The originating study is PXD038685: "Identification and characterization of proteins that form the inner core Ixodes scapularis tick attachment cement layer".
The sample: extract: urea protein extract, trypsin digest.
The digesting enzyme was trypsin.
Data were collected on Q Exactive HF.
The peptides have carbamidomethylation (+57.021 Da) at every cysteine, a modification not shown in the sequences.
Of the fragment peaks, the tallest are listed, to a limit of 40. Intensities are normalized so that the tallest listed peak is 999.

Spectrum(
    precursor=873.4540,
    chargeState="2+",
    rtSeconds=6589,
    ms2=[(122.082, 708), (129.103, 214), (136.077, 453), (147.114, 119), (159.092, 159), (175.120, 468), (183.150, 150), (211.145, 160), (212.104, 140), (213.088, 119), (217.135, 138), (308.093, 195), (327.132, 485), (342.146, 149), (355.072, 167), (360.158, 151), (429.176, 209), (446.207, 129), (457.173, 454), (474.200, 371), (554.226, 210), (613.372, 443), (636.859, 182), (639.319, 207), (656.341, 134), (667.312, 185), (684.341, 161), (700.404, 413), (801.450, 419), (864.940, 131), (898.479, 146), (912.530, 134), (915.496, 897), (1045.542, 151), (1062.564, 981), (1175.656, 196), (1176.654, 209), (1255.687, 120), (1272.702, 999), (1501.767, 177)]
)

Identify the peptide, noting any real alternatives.
FPDNPLFNTSPLLDR [99%]

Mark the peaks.
- 175.12: y1
- 613.37: y5
- 700.40: y6
- 801.45: y7
- 915.50: y8
- 1062.56: y9
- 1175.66: y10
- 1272.70: y11
- 636.86: y11^2+
- 1501.77: y13
- 360.16: b3
- 474.20: b4
- 684.34: b6
- 898.48: y8-17
- 1045.54: y9-17
- 1255.69: y11-17
- 342.15: b3-18
- 457.17: b4-17
- 554.23: b5-17
- 667.31: b6-17
- 217.14: a2
- 446.21: a4
- 656.34: a6
- 864.94: parent-17^2+
- 183.15: internal PL-28
- 211.15: internal PL
- 212.10: internal NP
- 213.09: internal PD
- 327.13: internal PDN
- 1176.65: y10 isotope

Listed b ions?
b3, b4 and b6.

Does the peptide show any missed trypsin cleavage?
Missed sites: 0.

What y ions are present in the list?
y1, y5, y6, y7, y8, y9, y10, y11 and y13.